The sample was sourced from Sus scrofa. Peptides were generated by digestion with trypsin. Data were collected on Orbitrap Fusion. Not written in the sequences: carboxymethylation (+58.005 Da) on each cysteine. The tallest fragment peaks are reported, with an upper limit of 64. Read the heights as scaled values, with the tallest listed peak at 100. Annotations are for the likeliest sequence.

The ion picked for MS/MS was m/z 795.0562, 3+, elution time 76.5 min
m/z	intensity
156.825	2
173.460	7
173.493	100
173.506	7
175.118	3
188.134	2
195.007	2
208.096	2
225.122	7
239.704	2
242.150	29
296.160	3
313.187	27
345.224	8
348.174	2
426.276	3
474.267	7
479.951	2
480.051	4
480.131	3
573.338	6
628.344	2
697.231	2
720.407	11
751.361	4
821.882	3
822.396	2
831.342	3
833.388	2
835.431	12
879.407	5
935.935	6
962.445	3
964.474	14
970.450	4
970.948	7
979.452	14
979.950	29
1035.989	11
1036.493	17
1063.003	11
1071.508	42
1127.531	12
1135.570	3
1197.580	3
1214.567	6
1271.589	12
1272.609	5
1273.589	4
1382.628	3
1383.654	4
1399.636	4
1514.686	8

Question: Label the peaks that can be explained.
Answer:
- y1, 175.12
- y3, 345.22
- y4, 474.27
- y5, 573.34
- y6, 720.41
- y7, 835.43
- y8, 964.47
- y9, 1127.53
- y10, 1214.57
- y11, 1271.59
- y12, 1399.64
- y13, 1514.69
- y14^2, 821.88
- y16^2, 935.94
- y17^2, 979.45
- y18^2, 1035.99
- y19^2, 1071.51
- b2, 242.15
- b3, 313.19
- b4, 426.28
- y12-17, 1382.63
- y17-18^2, 970.45
- y19-17^2, 1063.00
- b2-17, 225.12
- b3-17, 296.16
- y17-18^2 isotope, 970.95
- y17^2 isotope, 979.95
- y18^2 isotope, 1036.49

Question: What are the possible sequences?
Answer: LQAISNNKDQGSYEDFVEGLR (99%)

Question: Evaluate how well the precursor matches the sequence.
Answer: We calculate m/z 795.0557, so the error is +0.7 ppm.

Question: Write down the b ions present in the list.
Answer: b2, b3 and b4.

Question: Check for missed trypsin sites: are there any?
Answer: Uncut after K8; total 1.